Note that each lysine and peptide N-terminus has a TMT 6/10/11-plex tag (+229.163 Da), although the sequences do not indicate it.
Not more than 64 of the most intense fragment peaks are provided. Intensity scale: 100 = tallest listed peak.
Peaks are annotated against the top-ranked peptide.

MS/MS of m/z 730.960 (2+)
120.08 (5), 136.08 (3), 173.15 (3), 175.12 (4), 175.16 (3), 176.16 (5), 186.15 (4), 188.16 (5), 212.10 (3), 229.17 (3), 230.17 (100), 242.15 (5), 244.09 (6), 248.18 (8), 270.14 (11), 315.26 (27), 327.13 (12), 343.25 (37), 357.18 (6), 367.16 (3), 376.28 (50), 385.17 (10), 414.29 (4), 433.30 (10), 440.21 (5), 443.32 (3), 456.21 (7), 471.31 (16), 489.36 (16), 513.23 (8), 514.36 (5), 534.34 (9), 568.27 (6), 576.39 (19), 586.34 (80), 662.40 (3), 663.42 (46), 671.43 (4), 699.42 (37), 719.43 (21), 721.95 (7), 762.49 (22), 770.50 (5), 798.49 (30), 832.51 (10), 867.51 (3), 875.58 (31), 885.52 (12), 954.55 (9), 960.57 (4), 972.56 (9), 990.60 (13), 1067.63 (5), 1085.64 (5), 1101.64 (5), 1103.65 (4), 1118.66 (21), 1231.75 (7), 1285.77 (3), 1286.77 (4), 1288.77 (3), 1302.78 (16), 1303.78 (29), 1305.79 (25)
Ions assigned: y1 376.28, y2 489.36, y3 576.39, y4 663.42, y5 762.49, y6 875.58, y7 990.60, y8 1118.66, b1 343.25, b2 471.31, b3 586.34, b4 699.42, b5 798.49, b6 885.52, b7 972.56, b8 1085.64, y8-NH3 1101.64, b6-H2O 867.51, b7-H2O 954.55, b8-H2O 1067.63, a1 315.26, a2 443.32, a4 671.43, a5 770.50, parent-H2O++ 721.95, QD internal 244.09, QDL internal 357.18, cleaved tag 230.17
Shortlist:
* IQDLVSSLK: confident, 99%
Modifications: only the fixed ones
Molecular formula: C60[13C]8H119N13[15N]2O19
Monoisotopic mass: 1459.9016 Da
Intensity explained: 70%
Bond coverage: 8 of 8
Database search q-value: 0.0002
Neutral mass: 1459.905 Da
Stretches of unproven order: none

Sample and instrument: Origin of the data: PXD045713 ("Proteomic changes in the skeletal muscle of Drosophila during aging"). The sample is from Drosophila melanogaster. Conditions of this sample: run type: fraction series; strain: w1118; material: thorax (skeletal muscle), male; mixed conditions: age 1 week and 8 weeks; fraction: 11. Proteolysis was carried out with trypsin. Acquisition details: instrument Orbitrap Fusion, fragmentation HCD.